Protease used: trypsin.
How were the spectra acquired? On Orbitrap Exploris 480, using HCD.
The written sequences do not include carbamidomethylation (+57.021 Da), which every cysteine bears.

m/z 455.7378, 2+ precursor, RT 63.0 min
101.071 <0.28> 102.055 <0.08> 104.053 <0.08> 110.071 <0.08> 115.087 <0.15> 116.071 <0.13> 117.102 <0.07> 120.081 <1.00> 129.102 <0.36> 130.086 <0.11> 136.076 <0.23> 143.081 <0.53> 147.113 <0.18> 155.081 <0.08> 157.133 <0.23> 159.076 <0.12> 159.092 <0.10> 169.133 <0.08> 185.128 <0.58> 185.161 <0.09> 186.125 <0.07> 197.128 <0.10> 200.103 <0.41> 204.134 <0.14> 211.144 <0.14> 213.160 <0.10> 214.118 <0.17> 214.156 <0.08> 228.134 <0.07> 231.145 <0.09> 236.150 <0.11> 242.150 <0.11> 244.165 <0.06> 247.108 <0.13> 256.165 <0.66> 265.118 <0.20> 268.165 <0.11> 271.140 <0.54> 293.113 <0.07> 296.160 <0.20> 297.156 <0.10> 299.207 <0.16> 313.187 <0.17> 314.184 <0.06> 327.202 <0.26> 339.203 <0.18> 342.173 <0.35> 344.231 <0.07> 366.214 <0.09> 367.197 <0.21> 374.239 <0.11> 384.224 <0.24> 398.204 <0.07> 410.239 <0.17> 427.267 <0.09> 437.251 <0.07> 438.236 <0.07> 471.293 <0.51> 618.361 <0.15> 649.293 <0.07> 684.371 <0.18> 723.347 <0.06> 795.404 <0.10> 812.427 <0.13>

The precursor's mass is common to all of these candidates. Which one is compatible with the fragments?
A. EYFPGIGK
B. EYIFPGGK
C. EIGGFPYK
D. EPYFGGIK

Best fit: A
Totals of matched b and y ions: 7 for A, 4 for B, 1 for C and 3 for D.

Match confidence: firm, 99%
Fragment annotation: 147.113 is y(1), 204.134 is y(2), 374.239 is y(4), 471.293 is y(5), 236.150 is y(5)^2, 618.361 is y(6), 293.113 is b(2), 129.102 is y(1)-H2O, 130.086 is y(1)-NH3, 186.125 is y(2)-H2O, 299.207 is y(3)-H2O, 102.055 is a(1), 265.118 is a(2), 228.134 is int GIG, 268.165 is int PGI, 120.081 is imm(F), 136.076 is imm(Y)